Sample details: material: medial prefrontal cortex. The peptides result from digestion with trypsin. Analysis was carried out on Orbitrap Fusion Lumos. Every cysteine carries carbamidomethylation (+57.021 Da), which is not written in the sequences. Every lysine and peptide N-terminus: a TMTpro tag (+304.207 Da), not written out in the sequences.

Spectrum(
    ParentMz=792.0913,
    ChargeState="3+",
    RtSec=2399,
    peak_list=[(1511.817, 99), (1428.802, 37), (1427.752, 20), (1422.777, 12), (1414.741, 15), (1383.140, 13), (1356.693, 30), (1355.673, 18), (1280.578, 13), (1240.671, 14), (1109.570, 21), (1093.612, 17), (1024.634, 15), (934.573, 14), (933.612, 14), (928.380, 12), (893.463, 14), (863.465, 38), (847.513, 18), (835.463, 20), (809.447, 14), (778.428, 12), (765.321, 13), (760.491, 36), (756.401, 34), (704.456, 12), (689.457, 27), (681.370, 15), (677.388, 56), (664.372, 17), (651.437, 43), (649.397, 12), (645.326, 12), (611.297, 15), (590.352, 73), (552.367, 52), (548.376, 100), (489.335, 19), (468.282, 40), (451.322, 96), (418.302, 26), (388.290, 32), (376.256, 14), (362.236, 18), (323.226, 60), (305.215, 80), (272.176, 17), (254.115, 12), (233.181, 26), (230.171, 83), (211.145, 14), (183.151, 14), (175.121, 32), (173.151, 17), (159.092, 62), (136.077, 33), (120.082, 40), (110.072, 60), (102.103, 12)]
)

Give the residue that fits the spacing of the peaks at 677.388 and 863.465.
The gap is 186.077, which matches tryptophan (W), residue mass 186.079.

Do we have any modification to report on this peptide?
No modification to report.

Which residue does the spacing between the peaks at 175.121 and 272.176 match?
Between the peaks lies a gap of 97.055, matching proline (P), for which the residue mass is 97.053.

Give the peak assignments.
120.082 [immonium F], 159.092 [immonium W], 175.121 [y1], 272.176 [y2], 305.215 [cleaved tag], 362.236 [b1], 590.352 [b3], 664.372 [y8^2], 677.388 [b4], 756.401 [y10^2], 863.465 [b5], 1093.612 [y6], 1240.671 [y7], 1414.741 [y9], 1511.817 [y10]

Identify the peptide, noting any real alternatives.
GLDSWPSSFCTQKPR (prob. 99%)

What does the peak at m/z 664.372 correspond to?
You are looking at y8^2 at m/z 664.372, which corresponds to the last 8 residues (SFCTQKPR), charge 2+.

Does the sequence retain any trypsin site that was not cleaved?
None were missed.

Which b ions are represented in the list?
b1, b3, b4 and b5.